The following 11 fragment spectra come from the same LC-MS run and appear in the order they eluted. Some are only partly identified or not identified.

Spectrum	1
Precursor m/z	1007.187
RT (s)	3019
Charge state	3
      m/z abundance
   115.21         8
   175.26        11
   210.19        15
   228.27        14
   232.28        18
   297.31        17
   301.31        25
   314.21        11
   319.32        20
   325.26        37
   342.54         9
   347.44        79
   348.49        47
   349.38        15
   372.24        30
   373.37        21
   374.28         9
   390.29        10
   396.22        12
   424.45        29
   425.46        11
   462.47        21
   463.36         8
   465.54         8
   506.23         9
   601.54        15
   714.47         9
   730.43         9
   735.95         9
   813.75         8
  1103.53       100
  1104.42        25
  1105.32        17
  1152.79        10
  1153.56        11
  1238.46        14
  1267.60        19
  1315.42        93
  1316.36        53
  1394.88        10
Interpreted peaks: 1103.53 [y(20)^2], 372.24 [b(4)-18], 301.31 [b(3)-18], 462.47 [y(8)^2], 373.37 [y(3)], 319.32 [b(3)], 232.28 [b(2)], 601.54 [b(7)], 175.26 [y(1)], 390.29 [b(4)], 1152.79 [y(21)^2], 714.47 [b(8)], 735.95 [y(20)^3]
Best match: AC(cam)SAPGGLVPSEKPPTMSQAQPSIPRPTR via the M+2 peak, low; AC(cam)SAPGGLVPSEKPPTMSQ(deam)AQPSIPRPTR via the M+1 peak, very low; AC(cam)SAPGGLVPSEKPPTMSQAQ(deam)PSIPRPTR via the M+1 peak, very low

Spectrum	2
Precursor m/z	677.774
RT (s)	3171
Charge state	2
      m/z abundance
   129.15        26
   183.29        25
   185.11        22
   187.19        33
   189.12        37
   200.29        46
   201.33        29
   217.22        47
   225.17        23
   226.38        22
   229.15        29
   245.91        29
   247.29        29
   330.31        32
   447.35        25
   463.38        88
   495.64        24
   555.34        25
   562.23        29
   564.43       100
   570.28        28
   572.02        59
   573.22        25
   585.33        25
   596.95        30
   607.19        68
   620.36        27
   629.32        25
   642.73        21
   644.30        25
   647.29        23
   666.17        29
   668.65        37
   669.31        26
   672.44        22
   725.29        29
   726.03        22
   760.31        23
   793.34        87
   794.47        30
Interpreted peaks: 463.38 [b(4)], 793.34 [y(6)], 607.19 [y(5)], 217.22 [b(2)], 668.65 [p-18^2], 189.12 [a(2)], 794.47 [y(6) iso1], 562.23 [b(5)], 620.36 [y(10)^2], 129.15 [y(1)-18], 447.35 [y(4)]
Best match: DTMDVWC(cam)N(deam)GQK, moderate; DTMDVWC(cam)NGQ(deam)K, very low

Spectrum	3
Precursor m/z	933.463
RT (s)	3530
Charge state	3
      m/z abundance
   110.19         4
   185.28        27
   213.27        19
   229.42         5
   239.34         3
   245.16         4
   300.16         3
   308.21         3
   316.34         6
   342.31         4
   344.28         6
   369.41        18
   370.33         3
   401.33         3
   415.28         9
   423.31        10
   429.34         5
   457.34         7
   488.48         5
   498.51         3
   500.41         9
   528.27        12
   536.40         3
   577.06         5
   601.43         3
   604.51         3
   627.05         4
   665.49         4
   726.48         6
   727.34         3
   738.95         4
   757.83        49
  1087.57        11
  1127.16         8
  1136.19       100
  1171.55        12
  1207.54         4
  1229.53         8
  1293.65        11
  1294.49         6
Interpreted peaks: 1136.19 [y(21)^2], 757.83 [y(21)^3], 185.28 [a(2) or y(3)^2], 213.27 [b(2)], 369.41 [y(3)], 528.27 [b(5)], 1171.55 [y(22)^2], 1087.57 [y(20)^2], 1293.65 [y(24)^2], 500.41 [a(5) or y(9)^2], 1127.16 [y(21)-18^2], 457.34 [b(4)], 726.48 [y(6)], 429.34 [a(4)], 110.19 [H immonium], 342.31 [b(3)], 1207.54 [y(11)], 498.51 [y(4)], 727.34 [y(6) iso1], 370.33 [y(3) iso1], 604.51 [y(11)^2]
Best match: IVEDAPPIDLQAEAQ(deam)HASGEVEEPPR, low; IVEDAPPIDLQ(deam)AEAQHASGEVEEPPR, very low; IVEDAPPIDLQAEAQHASGEVEEPPR via the M+1 peak, very low

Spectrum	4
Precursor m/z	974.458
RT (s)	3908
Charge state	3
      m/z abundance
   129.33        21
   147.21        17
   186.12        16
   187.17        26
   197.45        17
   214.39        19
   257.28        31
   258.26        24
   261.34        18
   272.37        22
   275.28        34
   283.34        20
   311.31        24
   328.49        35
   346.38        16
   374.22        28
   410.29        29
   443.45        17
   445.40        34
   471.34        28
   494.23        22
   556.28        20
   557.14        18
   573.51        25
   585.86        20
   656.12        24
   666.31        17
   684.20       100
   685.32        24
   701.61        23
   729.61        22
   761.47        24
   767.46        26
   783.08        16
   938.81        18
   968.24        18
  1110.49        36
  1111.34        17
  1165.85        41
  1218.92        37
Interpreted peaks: 1110.49 [y(19)^2], 328.49 [b(4)], 275.28 [y(2)], 445.40 [y(4)], 257.28 [b(3) or y(2)-18], 374.22 [y(3)], 471.34 [b(5)-17], 767.46 [y(7)], 573.51 [y(5)], 311.31 [b(4)-17], 729.61 [y(13)^2], 147.21 [y(1)], 186.12 [b(2)]
Best match: QGAAC(cam)N(deam)VWYLNSVEMESLTGHQAVQK, low; Q(deam)GAAC(cam)NVWYLNSVEMESLTGHQAVQK, very low; QGAAC(cam)NVWYLNSVEMESLTGHQAVQK via the M+1 peak, very low; QGAAC(cam)NVWYLN(deam)SVEMESLTGHQAVQK, very low

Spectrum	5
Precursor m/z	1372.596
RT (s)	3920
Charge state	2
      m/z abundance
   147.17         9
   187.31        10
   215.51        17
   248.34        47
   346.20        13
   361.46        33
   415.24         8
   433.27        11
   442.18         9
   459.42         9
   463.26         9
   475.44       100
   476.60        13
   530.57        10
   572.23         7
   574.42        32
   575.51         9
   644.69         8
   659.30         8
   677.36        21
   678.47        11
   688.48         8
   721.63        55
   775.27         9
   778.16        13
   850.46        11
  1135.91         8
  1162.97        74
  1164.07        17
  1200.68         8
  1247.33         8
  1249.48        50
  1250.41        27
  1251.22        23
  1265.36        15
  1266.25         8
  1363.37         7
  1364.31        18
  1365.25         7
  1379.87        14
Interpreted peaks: 475.44 [y(4)], 1162.97 [y(10)], 721.63 [y(6)], 1249.48 [y(11)], 248.34 [y(2)], 361.46 [y(3)], 574.42 [y(5)], 1250.41 [y(11) iso1], 677.36 [b(6)], 1164.07 [y(10) iso1], 1265.36 [y(22)^2], 476.60 [y(4) iso1], 778.16 [b(7)], 346.20 [b(3)], 433.27 [b(4)], 678.47 [b(6) iso1], 850.46 [y(7)], 187.31 [a(2)], 575.51 [y(5) iso1], 147.17 [y(1)], 659.30 [b(6)-18], 415.24 [b(4)-18], 1363.37 [p-18^2]
Best match: DVMSDETNNEETESPSQEFVNITK via the M+1 peak, low; DVMSDETNN(deam)EETESPSQEFVNITK, very low; DVMSDETN(deam)NEETESPSQEFVNITK, very low; DVMSDETNNEETESPSQ(deam)EFVNITK, very low

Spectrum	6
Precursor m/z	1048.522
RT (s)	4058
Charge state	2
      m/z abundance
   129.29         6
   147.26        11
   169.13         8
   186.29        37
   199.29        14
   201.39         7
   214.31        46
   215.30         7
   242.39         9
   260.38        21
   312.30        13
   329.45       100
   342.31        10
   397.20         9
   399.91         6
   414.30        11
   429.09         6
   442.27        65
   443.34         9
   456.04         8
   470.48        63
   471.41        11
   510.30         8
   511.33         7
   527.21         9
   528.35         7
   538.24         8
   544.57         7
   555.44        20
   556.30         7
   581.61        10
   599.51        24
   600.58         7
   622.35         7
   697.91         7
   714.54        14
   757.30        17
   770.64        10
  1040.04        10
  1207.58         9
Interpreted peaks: 329.45 [b(3)], 442.27 [b(4)], 470.48 [y(4)], 214.31 [b(2)], 186.29 [a(2)], 599.51 [y(5)], 260.38 [y(2)], 555.44 [b(5)], 757.30 [b(7)], 714.54 [y(6)], 312.30 [b(3)-17], 414.30 [a(4)], 471.41 [y(4) iso1], 147.26 [y(1)], 581.61 [y(5)-18], 242.39 [y(2)-18], 443.34 [b(4) iso1], 1207.58 [y(10)], 538.24 [b(5)-17], 600.58 [y(5) iso1], 556.30 [b(5) iso1], 129.29 [y(1)-18]
Best match: NVDLLSDMVQEHDEPILK via the M+1 peak, high
Chemical formula: C90H147N23O32S | Theoretical neutral mass: 2094.0303 Da | Bonds covered: 11 of 17 | Residues whose order the peaks leave open: N1-V2, S6-D7, V9-H12, P15-I16

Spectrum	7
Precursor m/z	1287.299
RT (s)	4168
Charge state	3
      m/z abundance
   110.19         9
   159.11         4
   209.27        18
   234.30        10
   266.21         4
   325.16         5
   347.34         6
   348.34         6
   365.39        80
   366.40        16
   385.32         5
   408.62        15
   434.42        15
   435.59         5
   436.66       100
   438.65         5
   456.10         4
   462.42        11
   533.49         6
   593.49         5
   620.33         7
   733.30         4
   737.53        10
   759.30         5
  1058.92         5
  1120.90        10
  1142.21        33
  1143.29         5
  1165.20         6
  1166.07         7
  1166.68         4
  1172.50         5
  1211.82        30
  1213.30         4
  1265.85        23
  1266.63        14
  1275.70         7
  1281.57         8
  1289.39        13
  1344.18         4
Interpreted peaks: 436.66 [b(4)], 365.39 [b(3)], 1142.21 [b(31)^3], 366.40 [b(3) iso1], 434.42 [y(4)], 234.30 [y(2)], 110.19 [H immonium], 620.33 [y(6)], 348.34 [b(3)-17], 1172.50 [b(11)], 593.49 [y(11)^2], 435.59 [y(4) iso1], 159.11 [W immonium]
Best match: VQHAPPEMGPQPSAEASWQFFM(ox)SDKPLNLSVSLSK via the M+3 peak, low; VQHAPPEM(ox)GPQPSAEASWQFFMSDKPLNLSVSLSK via the M+3 peak, very low; VQHAPPEMGPQPSAEASWQFFM(ox)SDKPLN(deam)LSVSLSK via the M+2 peak, very low

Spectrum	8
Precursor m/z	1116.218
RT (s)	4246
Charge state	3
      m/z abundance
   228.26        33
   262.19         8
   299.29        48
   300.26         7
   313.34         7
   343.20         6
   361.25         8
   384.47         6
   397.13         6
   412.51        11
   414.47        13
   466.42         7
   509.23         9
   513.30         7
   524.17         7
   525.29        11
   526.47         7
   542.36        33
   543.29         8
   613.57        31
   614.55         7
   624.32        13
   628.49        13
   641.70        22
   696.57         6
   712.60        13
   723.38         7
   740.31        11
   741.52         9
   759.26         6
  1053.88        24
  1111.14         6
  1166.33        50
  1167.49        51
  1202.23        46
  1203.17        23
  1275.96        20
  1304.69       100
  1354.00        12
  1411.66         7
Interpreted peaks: 1166.33 [y(23)^2], 299.29 [b(3)], 228.26 [b(2)], 542.36 [y(5)], 613.57 [y(6)], 1053.88 [y(10)], 641.70 [b(6)], 712.60 [y(7)], 624.32 [b(6)-17], 412.51 [b(4)], 543.29 [y(5) iso1], 614.55 [y(6) iso1], 384.47 [a(4)]
Best match: VQALNDVGFAPEPAAVMGHSGEDLPMVAPGNVR via the M+1 peak, moderate

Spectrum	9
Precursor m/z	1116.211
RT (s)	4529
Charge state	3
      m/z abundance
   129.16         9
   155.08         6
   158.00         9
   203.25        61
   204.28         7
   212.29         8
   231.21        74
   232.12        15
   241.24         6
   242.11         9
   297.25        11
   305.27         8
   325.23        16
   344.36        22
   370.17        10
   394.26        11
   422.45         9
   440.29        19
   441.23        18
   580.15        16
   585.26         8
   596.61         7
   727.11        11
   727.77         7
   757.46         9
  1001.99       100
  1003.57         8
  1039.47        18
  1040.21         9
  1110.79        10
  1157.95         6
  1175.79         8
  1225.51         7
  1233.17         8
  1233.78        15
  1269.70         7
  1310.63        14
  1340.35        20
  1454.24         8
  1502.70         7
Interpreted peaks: 1001.99 [y(28)^3], 231.21 [b(2)], 203.25 [a(2)], 344.36 [b(3)], 1340.35 [y(24)^2], 1039.47 [y(29)^3], 580.15 [y(5)], 1310.63 [b(25)^2], 727.11 [y(6)], 129.16 [y(1)-18], 1175.79 [y(21)^2], 305.27 [y(3)], 1233.17 [y(22)^2], 1502.70 [b(14)]
Best match: MVIPGGIDVN(deam)TYLQKPSQGMTSADDFFQGTK, very low; MVIPGGIDVNTYLQKPSQGMTSADDFFQGTK via the M+1 peak, very low; MVIPGGIDVNTYLQ(deam)KPSQGMTSADDFFQGTK, very low; MVIPGGIDVNTYLQKPSQ(deam)GMTSADDFFQGTK, very low

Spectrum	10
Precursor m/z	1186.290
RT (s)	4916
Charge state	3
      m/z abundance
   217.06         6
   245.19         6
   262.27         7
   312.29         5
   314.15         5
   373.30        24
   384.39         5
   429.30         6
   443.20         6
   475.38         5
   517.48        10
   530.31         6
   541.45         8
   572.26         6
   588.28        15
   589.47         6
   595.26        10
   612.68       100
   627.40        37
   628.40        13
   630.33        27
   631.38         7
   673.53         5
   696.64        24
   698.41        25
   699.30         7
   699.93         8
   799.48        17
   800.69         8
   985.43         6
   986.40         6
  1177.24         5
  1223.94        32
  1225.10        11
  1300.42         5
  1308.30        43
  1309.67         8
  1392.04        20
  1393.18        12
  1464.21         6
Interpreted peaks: 612.68 [y(11)^2], 1308.30 [y(25)^2], 1223.94 [y(11)], 630.33 [b(6)], 696.64 [y(13)^2 or b(15)^2], 1392.04 [y(13)], 1393.18 [y(13) iso1], 1225.10 [y(11) iso1], 517.48 [b(5)], 631.38 [b(6) iso1], 1300.42 [b(27)^2]
Best match: ASNPFLPSGAPPTGPSVTN(deam)PFQPAPPATLTLNQLR, very low; ASNPFLPSGAPPTGPSVTNPFQ(deam)PAPPATLTLNQLR, very low; ASNPFLPSGAPPTGPSVTNPFQPAPPATLTLNQLR via the M+1 peak, very low

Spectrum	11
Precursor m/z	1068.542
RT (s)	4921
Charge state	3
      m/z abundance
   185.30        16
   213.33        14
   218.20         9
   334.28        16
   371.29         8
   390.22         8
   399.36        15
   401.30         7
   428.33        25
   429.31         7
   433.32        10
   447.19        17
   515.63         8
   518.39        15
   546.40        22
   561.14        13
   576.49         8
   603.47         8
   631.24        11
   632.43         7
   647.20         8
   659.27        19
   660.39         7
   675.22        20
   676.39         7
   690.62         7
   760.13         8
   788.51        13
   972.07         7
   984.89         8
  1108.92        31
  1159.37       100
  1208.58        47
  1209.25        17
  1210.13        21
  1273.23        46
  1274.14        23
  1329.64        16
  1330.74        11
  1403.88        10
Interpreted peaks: 1159.37 [y(20)^2], 1208.58 [y(21)^2], 1273.23 [y(22)^2], 1108.92 [y(19)^2], 428.33 [y(4)], 546.40 [b(5)], 675.22 [b(12)^2], 1329.64 [y(23)^2], 185.30 [a(2)], 518.39 [a(5)], 399.36 [b(4)], 213.33 [b(2)], 788.51 [b(7)], 218.20 [y(2)], 371.29 [a(4)], 972.07 [y(17)^2], 429.31 [y(4) iso1]
Best match: LVGEFLEVTC(cam)ISPTFIC(cam)DHPQ(deam)IMSPLAK, very low; LVGEFLEVTC(cam)ISPTFIC(cam)DHPQIMSPLAK via the M+1 peak, very low

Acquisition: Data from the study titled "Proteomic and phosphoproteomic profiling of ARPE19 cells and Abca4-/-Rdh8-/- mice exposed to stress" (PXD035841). The study covers Homo sapiens and Mus musculus. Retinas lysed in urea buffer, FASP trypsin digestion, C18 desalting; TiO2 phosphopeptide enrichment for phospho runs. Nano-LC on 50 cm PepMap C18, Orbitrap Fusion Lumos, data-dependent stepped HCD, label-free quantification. The sample: genotype: Abca4-/-Rdh8-/- double knockout; material: retina. Digestion protease: trypsin. Spectra were recorded on Orbitrap Fusion Lumos using HCD fragmentation. Fragments were measured at unit resolution, so match them within 0.5 m/z.